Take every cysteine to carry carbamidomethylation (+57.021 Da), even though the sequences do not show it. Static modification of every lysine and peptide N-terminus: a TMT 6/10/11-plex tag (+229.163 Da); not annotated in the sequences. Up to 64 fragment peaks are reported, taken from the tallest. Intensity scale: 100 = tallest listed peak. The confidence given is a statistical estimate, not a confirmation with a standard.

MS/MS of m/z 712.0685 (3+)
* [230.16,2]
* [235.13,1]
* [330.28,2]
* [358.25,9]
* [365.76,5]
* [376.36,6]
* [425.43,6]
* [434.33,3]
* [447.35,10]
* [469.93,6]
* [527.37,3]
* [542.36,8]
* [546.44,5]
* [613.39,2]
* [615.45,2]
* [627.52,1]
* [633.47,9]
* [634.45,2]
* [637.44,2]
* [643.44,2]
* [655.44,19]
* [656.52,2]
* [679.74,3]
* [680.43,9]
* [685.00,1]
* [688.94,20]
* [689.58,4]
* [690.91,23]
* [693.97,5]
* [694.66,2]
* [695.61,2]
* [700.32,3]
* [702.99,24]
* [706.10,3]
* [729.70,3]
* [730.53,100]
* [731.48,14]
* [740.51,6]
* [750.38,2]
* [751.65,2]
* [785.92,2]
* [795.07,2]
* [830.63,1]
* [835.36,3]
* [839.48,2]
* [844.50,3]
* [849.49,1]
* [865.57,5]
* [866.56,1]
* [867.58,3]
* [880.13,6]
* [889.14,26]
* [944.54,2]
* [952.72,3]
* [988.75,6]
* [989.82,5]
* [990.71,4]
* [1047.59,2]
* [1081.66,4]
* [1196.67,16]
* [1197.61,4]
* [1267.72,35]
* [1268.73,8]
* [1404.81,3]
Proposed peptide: QPSLPLSEDAHPSVAK
ID confidence: confident, 99%
Formula: C89[13C]8H158N22[15N]2O29 | Monoisotopic mass: 2133.1836 Da | Protein match: BAG family molecular chaperone regulator 5 (BAG5, Q9UL15) | Residues whose order the peaks leave open: P2-S3, P5-L6
Ion assignments:
* [230.16,2] [unassigned]
* [235.13,1] [unassigned]
* [330.28,2] [a1]
* [358.25,9] [b1]
* [365.76,5] [y5(2+)]
* [376.36,6] [y1]
* [425.43,6] [unassigned]
* [434.33,3] [y6(2+)]
* [447.35,10] [y2]
* [469.93,6] [y7(2+)]
* [527.37,3] [y8(2+)]
* [542.36,8] [b3]
* [546.44,5] [y3]
* [613.39,2] [unassigned]
* [615.45,2] [y4-H2O]
* [627.52,1] [unassigned]
* [633.47,9] [y4]
* [634.45,2] [unassigned]
* [637.44,2] [unassigned]
* [643.44,2] [unassigned]
* [655.44,19] [b4]
* [656.52,2] [b4+i]
* [679.74,3] [unassigned]
* [680.43,9] [unassigned]
* [685.00,1] [unassigned]
* [688.94,20] [unassigned]
* [689.58,4] [unassigned]
* [690.91,23] [unassigned]
* [693.97,5] [b11-H2O(2+)]
* [694.66,2] [unassigned]
* [695.61,2] [unassigned]
* [700.32,3] [unassigned]
* [702.99,24] [b11(2+)]
* [706.10,3] [unassigned]
* [729.70,3] [unassigned]
* [730.53,100] [y5]
* [731.48,14] [y5+i]
* [740.51,6] [y12(2+)]
* [750.38,2] [unassigned]
* [751.65,2] [b12(2+)]
* [785.92,2] [b13-H2O(2+)]
* [795.07,2] [b13(2+)]
* [830.63,1] [unassigned]
* [835.36,3] [unassigned]
* [839.48,2] [unassigned]
* [844.50,3] [b14(2+)]
* [849.49,1] [unassigned]
* [865.57,5] [b6]
* [866.56,1] [b6+i]
* [867.58,3] [y6]
* [880.13,6] [unassigned]
* [889.14,26] [y15(2+)]
* [944.54,2] [unassigned]
* [952.72,3] [b7]
* [988.75,6] [unassigned]
* [989.82,5] [unassigned]
* [990.71,4] [unassigned]
* [1047.59,2] [unassigned]
* [1081.66,4] [b8]
* [1196.67,16] [b9]
* [1197.61,4] [b9+i]
* [1267.72,35] [b10]
* [1268.73,8] [b10+i]
* [1404.81,3] [b11]

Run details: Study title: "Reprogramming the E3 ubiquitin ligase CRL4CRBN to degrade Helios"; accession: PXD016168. Sample origin: Homo sapiens. Experimental condition: run type: fraction series; strain: Jurkat; material: cells; health: T-cell acute lymphoblastic leukemia cell line; time: 4 hours; tmt channels: vehicle (DMSO) x3, ALV1 1 µM, ALV2 1 µM; fraction: 8. Enzyme: trypsin. Which instrument and fragmentation? Orbitrap Fusion Lumos and CID. Fragment m/z values are accurate only to about 0.5.